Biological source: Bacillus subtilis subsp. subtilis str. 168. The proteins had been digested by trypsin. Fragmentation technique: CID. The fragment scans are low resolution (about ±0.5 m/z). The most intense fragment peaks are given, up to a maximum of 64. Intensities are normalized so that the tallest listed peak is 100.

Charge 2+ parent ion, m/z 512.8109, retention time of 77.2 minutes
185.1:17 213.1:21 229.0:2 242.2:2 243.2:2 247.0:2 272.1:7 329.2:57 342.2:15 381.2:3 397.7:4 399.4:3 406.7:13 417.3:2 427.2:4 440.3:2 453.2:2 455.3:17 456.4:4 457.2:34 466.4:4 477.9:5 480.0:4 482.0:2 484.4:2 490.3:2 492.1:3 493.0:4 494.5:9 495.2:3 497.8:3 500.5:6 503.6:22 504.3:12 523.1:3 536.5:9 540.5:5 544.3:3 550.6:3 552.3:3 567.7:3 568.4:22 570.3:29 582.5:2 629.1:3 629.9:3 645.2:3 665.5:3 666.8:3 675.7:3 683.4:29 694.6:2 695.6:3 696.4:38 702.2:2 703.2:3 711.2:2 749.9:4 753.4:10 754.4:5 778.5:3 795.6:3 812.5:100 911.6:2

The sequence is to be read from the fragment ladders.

The precursor at m/z 512.8109, charge 2+, has a neutral mass of 1023.607 Da.

Starting from water plus a proton (19.018), the y series reads from the C-terminus:
y2 272.1: +253.1 = a gap, perhaps P + R
y3 329.2: +57.1 = G
y4 457.2: +128.0 = K/Q
y5 570.3: +113.1 = L/I
y6 683.4: +113.1 = L/I
y7 812.5: +129.1 = E
y8 911.6: +99.1 = V
Between the last y ion and the whole peptide (MH+): 113.0 = L/I

b fragments, read from the N-terminus, starting with one proton (1.007):
b2 213.1: +212.1 = a gap, perhaps D + P, or L/I + V
b3 342.2: +129.1 = E
b4 455.3: +113.1 = L/I
b5 568.4: +113.1 = L/I
b6 696.4: +128.0 = K/Q
b7 753.4: +57.0 = G
Last b ion to whole peptide (MH+, less water): 253.2 = a gap, perhaps P + R

These singly charged ions give only part of the sequence: LVELL(K/Q)G[253.1]. L is written for L/I.

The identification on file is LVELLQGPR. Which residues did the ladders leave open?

Gap 253.1 -> PR (253.154)
Calculated mass 1023.608 Da; observed 1023.607 Da.

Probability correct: 99%
Annotated peaks: y2+ 272.1; y3+ 329.2; y4+ 457.2; y5+ 570.3; y6+ 683.4; y7+ 812.5; y7++ 406.7; y8+ 911.6; b2+ 213.1; b3+ 342.2; b4+ 455.3; b5+ 568.4; b6+ 696.4; b7+ 753.4; y4-NH3+ 440.3; y5-H2O+ 552.3; y6-H2O+ 665.5; a2+ 185.1; a4+ 427.2; precursor-H2O++ 503.6; b7+ iso1 754.4